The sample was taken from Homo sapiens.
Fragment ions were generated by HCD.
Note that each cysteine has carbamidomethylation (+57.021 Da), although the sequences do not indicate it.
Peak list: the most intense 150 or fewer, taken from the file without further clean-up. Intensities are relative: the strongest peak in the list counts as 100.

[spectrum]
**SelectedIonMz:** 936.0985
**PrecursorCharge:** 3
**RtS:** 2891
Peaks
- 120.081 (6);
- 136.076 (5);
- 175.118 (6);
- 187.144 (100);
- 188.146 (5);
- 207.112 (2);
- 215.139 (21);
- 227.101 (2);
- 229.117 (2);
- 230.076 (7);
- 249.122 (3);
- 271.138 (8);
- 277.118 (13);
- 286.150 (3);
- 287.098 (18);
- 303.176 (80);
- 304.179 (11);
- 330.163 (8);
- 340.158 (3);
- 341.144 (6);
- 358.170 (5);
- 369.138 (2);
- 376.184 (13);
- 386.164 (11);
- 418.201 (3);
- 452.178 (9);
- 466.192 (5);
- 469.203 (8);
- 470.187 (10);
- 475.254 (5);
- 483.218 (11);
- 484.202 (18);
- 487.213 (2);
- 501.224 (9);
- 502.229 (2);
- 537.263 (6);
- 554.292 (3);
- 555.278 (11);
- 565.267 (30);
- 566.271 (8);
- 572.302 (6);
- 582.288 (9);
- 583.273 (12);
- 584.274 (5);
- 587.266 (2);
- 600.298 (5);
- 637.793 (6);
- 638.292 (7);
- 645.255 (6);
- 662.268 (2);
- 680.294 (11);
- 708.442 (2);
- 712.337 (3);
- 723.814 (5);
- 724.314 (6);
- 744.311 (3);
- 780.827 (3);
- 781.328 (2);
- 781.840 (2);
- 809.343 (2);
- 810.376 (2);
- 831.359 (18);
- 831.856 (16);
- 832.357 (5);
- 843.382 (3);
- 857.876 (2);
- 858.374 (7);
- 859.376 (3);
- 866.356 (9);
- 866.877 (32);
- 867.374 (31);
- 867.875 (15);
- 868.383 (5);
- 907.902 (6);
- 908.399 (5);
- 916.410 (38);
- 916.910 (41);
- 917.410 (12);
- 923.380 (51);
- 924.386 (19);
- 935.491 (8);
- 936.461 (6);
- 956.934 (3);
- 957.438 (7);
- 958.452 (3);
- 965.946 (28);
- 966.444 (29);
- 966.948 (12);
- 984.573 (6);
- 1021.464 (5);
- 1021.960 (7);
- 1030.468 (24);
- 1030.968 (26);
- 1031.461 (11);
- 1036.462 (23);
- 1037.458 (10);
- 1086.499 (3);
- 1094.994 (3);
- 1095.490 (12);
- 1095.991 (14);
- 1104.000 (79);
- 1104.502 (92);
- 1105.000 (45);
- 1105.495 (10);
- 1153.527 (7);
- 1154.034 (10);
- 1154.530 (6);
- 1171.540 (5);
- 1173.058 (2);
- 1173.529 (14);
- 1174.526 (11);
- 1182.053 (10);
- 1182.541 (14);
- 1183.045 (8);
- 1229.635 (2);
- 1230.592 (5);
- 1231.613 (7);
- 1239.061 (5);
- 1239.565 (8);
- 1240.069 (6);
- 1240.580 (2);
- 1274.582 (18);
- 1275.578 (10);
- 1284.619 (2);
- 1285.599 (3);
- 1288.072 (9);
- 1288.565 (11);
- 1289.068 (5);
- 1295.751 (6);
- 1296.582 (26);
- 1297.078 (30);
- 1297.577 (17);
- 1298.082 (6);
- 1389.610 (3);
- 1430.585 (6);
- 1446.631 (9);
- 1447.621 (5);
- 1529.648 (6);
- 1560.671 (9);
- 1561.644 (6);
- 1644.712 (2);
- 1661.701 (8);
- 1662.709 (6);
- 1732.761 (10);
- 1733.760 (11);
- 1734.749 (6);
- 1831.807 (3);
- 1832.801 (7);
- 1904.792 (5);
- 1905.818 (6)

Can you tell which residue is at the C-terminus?
Arginine [R].

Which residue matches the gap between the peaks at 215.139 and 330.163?
The spacing comes out at 115.024. That corresponds to aspartate (D), residue mass 115.027.

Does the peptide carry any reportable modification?
Nope.

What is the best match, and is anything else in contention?
TIDNGVFEVVATNGDTHLGGEDFDQR
Match probability: 0.99

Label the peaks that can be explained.
187.144 is a2+; 1104.502 is y20++ 13C; 303.176 is y2+; 1104.000 is y20++; 923.380 is y8+; 1105.000 is y20++ 13C2; 916.910 is y17++ 13C; 916.410 is y17++; 866.877 is y16++; 867.374 is y16++ 13C; 565.267 is y4+; 1297.078 is y24++ 13C; 966.444 is y18++ 13C; 965.946 is y18++; 1030.968 is y19++ 13C; 1296.582 is y24++; 1030.468 is y19++; 1036.462 is y9+; 215.139 is b2+; 924.386 is y8+ 13C; 831.359 is y15++; 1274.582 is y11+; 287.098 is internal DNG; 484.202 is b5-NH3+; 1297.577 is y24++ 13C2; 831.856 is y15++ 13C; 867.875 is y16++ 13C2; 1173.529 is y10+; 1095.991 is y20-NH3++ 13C; 277.118 is internal FE; 376.184 is internal VFE; 1095.490 is y20-NH3++; 966.948 is y18++ 13C2; 917.410 is y17++ 13C2; 583.273 is b6-NH3+; 1031.461 is y19++ 13C2; 483.218 is b5-H2O+; 386.164 is internal DNGV; 1733.760 is y16+ 13C; 680.294 is y5+; 1288.565 is y24-NH3++ 13C; 304.179 is y2+ 13C; 1174.526 is y10+ 13C; 1275.578 is y11+ 13C; 1182.053 is y22++; 1105.495 is y20++ 13C3; 1037.458 is y9+ 13C; 1154.034 is y21++ 13C; 1732.761 is y16+; 582.288 is b6-H2O+; 501.224 is b5+; 1288.072 is y24-NH3++; 1446.631 is y13+; 1560.671 is y14+; 866.356 is y7+; 330.163 is b3+; 271.138 is internal NGV; 566.271 is y4+ 13C; 1661.701 is y15+; 1239.565 is y23++ 13C; 638.292 is y11++ 13C; 858.374 is y16-NH3++; 1153.527 is y21++; 230.076 is internal DN; 957.438 is y18-NH3++; 1021.960 is y19-H2O++ 13C; 175.118 is y1+; 724.314 is y13++ 13C; 637.793 is y11++; 1298.082 is y24++ 13C3; 1662.709 is y15+ 13C; 1734.749 is y16+ 13C2; 120.081 is Imm-F; 1154.530 is y21++ 13C2; 572.302 is a6+; 907.902 is y17-NH3++; 1240.069 is y23++ 13C2; 868.383 is y16++ 13C3; 1289.068 is y24-NH3++ 13C2; 475.254 is internal VFEV; 188.146 is a2+ 13C; 832.357 is y15++ 13C2; 1239.061 is y23++; 1021.464 is y19-H2O++; 600.298 is b6+; 584.274 is b6-NH3+ 13C; 908.399 is y17-NH3++ 13C; 723.814 is y13++; 1389.610 is y12+; 418.201 is y3+; 1831.807 is y17+; 249.122 is internal FE-CO; 956.934 is y18-H2O++; 286.150 is y2-NH3+; 780.827 is y14++; 1094.994 is y20-H2O++; 502.229 is b5+ 13C; 781.328 is y14++ 13C; 1240.580 is y23++ 13C3; 809.343 is y6+; 857.876 is y16-H2O++; 587.266 is y10++; 229.117 is internal ID; 1173.058 is y22-H2O++; 1644.712 is y15-NH3+